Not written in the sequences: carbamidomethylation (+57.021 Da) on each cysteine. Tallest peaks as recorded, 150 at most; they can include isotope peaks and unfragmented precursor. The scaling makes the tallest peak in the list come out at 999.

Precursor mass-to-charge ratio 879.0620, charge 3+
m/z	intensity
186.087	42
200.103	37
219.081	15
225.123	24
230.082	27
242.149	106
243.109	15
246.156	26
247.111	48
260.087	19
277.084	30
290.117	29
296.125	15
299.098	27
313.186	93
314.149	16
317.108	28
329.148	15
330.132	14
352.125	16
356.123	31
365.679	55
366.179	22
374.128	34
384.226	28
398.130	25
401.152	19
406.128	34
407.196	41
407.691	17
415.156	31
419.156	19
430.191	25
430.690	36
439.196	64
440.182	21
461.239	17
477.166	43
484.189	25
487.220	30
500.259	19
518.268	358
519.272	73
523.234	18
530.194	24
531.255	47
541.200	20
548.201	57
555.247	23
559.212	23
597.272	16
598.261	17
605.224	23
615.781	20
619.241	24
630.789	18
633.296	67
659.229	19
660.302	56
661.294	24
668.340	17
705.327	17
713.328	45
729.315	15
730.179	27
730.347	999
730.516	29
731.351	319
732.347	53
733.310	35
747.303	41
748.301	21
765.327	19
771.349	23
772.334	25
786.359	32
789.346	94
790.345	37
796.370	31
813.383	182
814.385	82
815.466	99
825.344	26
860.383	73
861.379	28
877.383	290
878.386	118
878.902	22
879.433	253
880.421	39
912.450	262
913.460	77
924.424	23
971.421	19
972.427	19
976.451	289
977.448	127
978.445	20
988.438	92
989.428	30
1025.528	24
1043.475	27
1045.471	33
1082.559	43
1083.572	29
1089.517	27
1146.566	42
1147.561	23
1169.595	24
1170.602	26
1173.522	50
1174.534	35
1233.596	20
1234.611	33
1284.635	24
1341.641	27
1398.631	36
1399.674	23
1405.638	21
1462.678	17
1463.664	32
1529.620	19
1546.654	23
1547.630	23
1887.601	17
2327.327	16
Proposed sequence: LQAAM[Oxidation]EEAQGQGGDSGIVM[Oxidation]PDGSQAR, probability 99%
Mods: oxidation on M5 and oxidation on M19; Monoisotopic mass: 2634.1650 Da; Intensity explained: 73%; Source protein: Protein-export protein SecB (secB, Q1LRT6); Species: Cupriavidus metallidurans; Precursor neutral mass: 2634.164 Da
Ion assignments: 186.087: internal QG; 200.103: internal QA; 219.081: internal AM[Oxidation]; 225.123: b_2-NH3; 242.149: b_2; 243.109: internal GQG; 246.156: y_2; 247.111: internal VM[Oxidation]; 260.087: internal GDS; 277.084: internal M[Oxidation]E; 290.117: internal AAM[Oxidation]; 313.186: b_3; 314.149: internal QGQ; 317.108: internal GGDS; 329.148: internal EAQ; 330.132: internal EEA; 365.679: y_7++; 366.179: y_7++ 13C; 384.226: b_4; 406.128: internal M[Oxidation]EE; 407.196: y_8-CH4SO++; 419.156: internal AAM[Oxidation]E; 430.191: y_8-H2O++; 439.196: y_8++; 477.166: internal AM[Oxidation]EE; 500.259: y_5-H2O; 518.268: y_5; 519.272: y_5 13C; 531.255: b_5; 633.296: y_6; 660.302: b_6; 713.328: y_7-NH3; 730.347: y_7; 731.351: y_7 13C; 789.346: b_7; 790.345: b_7 13C; 813.383: y_8-CH4SO; 814.385: y_8-CH4SO 13C; 860.383: b_8; 861.379: b_8 13C; 877.383: y_8; 878.386: y_8 13C; 912.450: y_9-CH4SO; 913.460: y_9-CH4SO 13C; 971.421: b_9-NH3; 972.427: b_9-NH3 13C; 976.451: y_9; 977.448: y_9 13C; 978.445: y_9 13C2; 988.438: b_9; 1045.471: b_10; 1082.559: y_11-CH4SO; 1146.566: y_11; 1147.561: y_11 13C; 1169.595: y_12-CH4SO; 1170.602: y_12-CH4SO 13C; 1173.522: b_11; 1174.534: b_11 13C; 1233.596: y_12; 1341.641: y_14-CH4SO; 1405.638: y_14; 1462.678: y_15; 1529.620: b_16-NH3; 1546.654: b_16

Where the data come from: Organism(s): Cupriavidus metallidurans CH34. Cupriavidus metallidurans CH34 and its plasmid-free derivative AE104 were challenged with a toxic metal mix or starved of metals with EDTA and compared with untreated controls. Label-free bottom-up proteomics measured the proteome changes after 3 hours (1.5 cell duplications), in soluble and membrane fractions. Recorded for this sample: medium: Tris-buffered mineral salt medium with sodium gluconate. Protein digestion was performed with trypsin. Instrument: Orbitrap Exploris 480, HCD.